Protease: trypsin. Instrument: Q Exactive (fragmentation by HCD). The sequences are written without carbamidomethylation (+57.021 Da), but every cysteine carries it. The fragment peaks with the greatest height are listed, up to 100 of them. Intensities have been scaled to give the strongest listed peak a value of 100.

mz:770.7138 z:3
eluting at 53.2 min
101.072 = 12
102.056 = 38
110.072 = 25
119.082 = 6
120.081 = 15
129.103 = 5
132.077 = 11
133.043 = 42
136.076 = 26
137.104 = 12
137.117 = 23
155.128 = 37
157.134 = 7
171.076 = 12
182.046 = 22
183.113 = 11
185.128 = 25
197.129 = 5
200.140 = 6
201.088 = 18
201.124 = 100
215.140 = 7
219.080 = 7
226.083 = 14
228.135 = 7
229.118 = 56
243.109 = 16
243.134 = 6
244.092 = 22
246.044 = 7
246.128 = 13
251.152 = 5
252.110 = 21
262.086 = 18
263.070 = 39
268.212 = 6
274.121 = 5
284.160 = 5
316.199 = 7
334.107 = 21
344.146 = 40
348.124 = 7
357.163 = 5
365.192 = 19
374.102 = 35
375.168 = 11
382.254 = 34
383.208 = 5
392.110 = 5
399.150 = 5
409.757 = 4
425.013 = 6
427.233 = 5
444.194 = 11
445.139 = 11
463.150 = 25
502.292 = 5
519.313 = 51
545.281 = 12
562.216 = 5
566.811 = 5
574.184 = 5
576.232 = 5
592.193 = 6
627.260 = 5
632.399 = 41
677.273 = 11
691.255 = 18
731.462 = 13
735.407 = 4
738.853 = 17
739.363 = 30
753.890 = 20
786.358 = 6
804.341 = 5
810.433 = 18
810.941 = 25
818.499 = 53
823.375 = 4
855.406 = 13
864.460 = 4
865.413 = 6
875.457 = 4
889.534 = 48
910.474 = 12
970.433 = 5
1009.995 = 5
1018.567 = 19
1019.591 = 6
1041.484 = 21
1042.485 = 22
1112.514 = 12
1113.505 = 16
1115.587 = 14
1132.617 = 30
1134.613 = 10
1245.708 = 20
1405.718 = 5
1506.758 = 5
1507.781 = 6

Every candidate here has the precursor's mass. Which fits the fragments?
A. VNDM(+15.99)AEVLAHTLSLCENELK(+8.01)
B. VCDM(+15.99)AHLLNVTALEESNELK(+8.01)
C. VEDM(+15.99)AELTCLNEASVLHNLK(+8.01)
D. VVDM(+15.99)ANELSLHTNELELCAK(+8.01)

It is C, VEDM(+15.99)AELTCLNEASVLHNLK(+8.01). The number of matched b and y ions is 2 for A, 2 for B, 23 for C and 1 for D.

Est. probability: 0.99
Marked peaks:
immonium E 102.056
immonium H 110.072
immonium C(cam) 133.043
y1-H2O 137.117
y1 155.128
internal LT-H2O 197.129
internal LN-CO 200.140
internal AE 201.088
a2 201.124
internal LT 215.140
internal M(+15.99)A 219.080
internal NE-H2O 226.083
internal LN 228.135
b2 229.118
internal EL 243.134
internal NE 244.092
internal CL-CO 246.128
internal LH 251.152
internal HN 252.110
internal TC 262.086
internal DM(+15.99) 263.070
y2 268.212
internal CL 274.121
internal DM(+15.99)A 334.107
b3 344.146
internal M(+15.99)AE 348.124
internal LHN 365.192
internal EDM(+15.99)-H2O 374.102
internal LTC 375.168
y3 382.254
internal EDM(+15.99) 392.110
y7^2 409.757
internal EDM(+15.99)A 463.150
y4-NH3 502.292
y4 519.313
b5 562.216
y10^2 566.811
b6-CH4SO 627.260
y5 632.399
b6 691.255
y6 731.462
y13^2 753.890
b7 804.341
y14^2 810.433
y14^2 M+1 810.941
y7 818.499
y8 889.534
y16^2 910.474
y9 1018.567
y10-NH3 1115.587
y10 1132.617
y11 1245.708
y12 1405.718
y13 1506.758